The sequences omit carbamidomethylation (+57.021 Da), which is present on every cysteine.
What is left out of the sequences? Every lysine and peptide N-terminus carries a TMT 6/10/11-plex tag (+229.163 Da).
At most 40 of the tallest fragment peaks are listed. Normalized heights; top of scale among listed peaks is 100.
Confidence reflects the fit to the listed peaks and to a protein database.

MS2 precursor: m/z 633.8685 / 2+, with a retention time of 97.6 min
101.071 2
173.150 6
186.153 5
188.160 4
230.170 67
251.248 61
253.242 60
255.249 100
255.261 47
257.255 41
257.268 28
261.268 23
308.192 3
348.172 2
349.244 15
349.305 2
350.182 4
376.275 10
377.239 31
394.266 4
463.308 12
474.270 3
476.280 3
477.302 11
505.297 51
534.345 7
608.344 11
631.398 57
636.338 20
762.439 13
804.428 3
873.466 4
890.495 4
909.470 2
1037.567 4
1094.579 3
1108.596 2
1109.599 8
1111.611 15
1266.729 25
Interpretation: FQMPASK (firm)
Precursor error: +1.3 ppm
Matched intensity: 44%
Neutral mass: 1265.722 Da
Residues the ladder does not order: none
Explained peaks: immonium Q 101.071 | tag ion 230.170 | a1+ 349.244 | y1+ 376.275 | b1+ 377.239 | y2+ 463.308 | a2+ 477.302 | b2+ 505.297 | y3+ 534.345 | a3+ 608.344 | y4+ 631.398 | b3+ 636.338 | y5+ 762.439 | b5+ 804.428 | y6+ 890.495 | prec+ 1266.729

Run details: The material is from Cyprinodon variegatus. Sample conditions: run type: fraction series; material: liver; sex: male; TMT mix: 5 ethinyl estradiol 100 ng/L pools and 5 solvent control (DMSO) pools; time: 7 days exposure. Digest: trypsin. Data acquired on LTQ Orbitrap Elite.